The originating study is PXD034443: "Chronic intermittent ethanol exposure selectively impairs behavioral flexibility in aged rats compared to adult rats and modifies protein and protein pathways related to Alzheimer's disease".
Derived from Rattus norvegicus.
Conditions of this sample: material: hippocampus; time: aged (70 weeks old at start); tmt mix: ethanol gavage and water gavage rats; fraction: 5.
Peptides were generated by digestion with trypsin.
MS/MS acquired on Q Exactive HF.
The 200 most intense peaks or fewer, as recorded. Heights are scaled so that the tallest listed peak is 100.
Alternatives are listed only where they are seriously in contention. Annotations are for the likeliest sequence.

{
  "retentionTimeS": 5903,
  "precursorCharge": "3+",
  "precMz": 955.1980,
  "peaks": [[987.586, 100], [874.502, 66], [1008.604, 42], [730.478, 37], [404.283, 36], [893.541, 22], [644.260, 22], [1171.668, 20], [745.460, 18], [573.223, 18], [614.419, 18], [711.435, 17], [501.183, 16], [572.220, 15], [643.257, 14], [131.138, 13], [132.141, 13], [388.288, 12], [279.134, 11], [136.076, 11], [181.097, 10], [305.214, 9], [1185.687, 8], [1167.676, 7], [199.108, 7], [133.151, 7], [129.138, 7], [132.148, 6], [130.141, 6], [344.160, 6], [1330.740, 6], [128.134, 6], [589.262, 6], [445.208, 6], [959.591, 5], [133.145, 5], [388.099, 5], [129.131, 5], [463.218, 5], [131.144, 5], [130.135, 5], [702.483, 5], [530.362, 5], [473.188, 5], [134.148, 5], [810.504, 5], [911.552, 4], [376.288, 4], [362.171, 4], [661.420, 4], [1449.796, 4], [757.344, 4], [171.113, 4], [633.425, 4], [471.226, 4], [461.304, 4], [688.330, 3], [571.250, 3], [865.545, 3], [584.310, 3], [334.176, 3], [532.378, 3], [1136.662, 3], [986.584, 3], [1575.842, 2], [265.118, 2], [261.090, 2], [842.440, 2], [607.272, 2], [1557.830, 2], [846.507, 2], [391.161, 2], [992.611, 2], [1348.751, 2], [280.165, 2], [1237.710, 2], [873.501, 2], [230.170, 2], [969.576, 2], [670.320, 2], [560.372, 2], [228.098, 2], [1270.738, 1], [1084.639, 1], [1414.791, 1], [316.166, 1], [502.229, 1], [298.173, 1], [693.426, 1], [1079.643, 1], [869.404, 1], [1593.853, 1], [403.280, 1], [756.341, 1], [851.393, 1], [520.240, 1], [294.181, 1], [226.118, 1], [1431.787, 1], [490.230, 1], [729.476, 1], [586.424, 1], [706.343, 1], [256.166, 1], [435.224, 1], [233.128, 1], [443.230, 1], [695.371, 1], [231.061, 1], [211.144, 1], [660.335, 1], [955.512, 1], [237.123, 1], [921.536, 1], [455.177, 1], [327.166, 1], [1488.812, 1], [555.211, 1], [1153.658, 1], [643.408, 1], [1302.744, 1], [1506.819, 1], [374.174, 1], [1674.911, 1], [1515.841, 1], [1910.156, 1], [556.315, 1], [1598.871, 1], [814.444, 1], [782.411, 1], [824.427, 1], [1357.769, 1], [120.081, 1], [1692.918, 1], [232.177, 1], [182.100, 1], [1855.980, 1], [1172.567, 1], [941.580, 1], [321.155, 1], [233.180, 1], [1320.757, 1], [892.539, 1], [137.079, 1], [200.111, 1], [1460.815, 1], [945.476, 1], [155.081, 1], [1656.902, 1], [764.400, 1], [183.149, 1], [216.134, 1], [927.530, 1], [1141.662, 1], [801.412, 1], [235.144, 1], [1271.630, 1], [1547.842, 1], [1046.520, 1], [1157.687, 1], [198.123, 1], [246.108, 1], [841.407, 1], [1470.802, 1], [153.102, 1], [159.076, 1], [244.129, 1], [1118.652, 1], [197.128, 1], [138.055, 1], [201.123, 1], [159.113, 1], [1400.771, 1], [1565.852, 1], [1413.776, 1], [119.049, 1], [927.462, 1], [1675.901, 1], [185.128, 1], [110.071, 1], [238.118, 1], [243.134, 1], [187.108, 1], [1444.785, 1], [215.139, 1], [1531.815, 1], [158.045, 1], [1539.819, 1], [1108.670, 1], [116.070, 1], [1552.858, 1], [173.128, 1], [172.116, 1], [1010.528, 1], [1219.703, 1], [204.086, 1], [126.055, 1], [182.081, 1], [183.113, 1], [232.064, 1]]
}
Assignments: y1 +Y 182.081; y2 +P 279.134; y3 +K[TMTpro] 711.435; y4 +V 810.504; y5 +T 911.552; y6 +P 1008.604; y7 +Y 1171.668; y8 +V 1270.738; y9 +S 1357.769; y10 +G 1414.791; y11 +T 1515.841; b1 +[TMTpro]-V 404.283; b3 +PL 614.419; b4 +M 745.460; b5 +E 874.502; b6 +L 987.586; b7 +P 1084.639; b8 +T 1185.687; b9 +Y 1348.751; b10 +T 1449.796; b11 +G 1506.819; b12 +S 1593.853; b13 +V 1692.918; b14 +Y 1855.980; y3-H2O 693.426; y5-H2O 893.541; y7-H2O 1153.658; b6-H2O 969.576; b8-H2O 1167.676; b9-H2O 1330.740; b10-H2O 1431.787; b11-H2O 1488.812; b12-H2O 1575.842; b13-H2O 1674.911; a1 376.288; a3 586.424; a5 846.507; a6 959.591; a8 1157.687; a9 1320.757; a12 1565.852; int TG 159.076; int SV-CO 159.113; int PT-CO 171.113; int TV-CO 173.128; int PT-H2O 181.097; int TV-H2O 183.113; int PL-CO 183.149; int SV 187.108; int PT 199.108; int TV 201.123; int PL 211.144; int EL-CO 215.139; int GSV-H2O 226.118; int TGS-H2O 228.098; int TY-CO 237.123; int EL 243.134; int GSV 244.129; int TGS 246.108; int ME 261.090; int TY 265.118; int PTY-H2O 344.160; int PTY 362.171; int LME 374.174; int PTYT 463.218; int PLME 471.226; int PTYTG 520.240; int K[TMTpro]P 530.362; int VK[TMTpro] 532.378; int PLMEL 584.310; int PTYTGS 607.272; int TVK[TMTpro] 633.425; int PTVK[TMTpro] 730.478; imm(Y) 136.076; intact tag 305.214; tag reporter 128.134; tag reporter 129.131; tag reporter 129.138; tag reporter 130.135; tag reporter 130.141; tag reporter 131.138; tag reporter 131.144; tag reporter 132.141; tag reporter 132.148; tag reporter 133.145; tag reporter 133.151; tag reporter 134.148; imm(Y) M+1 137.079; int PT-CO M+1 172.116; int PT-H2O M+1 182.100; int PT M+1 200.111; b13-H2O M+1 1675.901
Matches:
1) [TMTpro]-VPLMELPTYTGSVYPTVK[TMTpro]PY, 99%
Theoretical neutral mass: 2862.5738 Da | Error: -0.6 ppm | Share of listed intensity explained: 74% | Cleavages seen: 18 of 19 | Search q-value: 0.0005 | Protein: A-type potassium channel modulatory protein DPP6 (Dpp6, P46101) | Protein positions: 317-336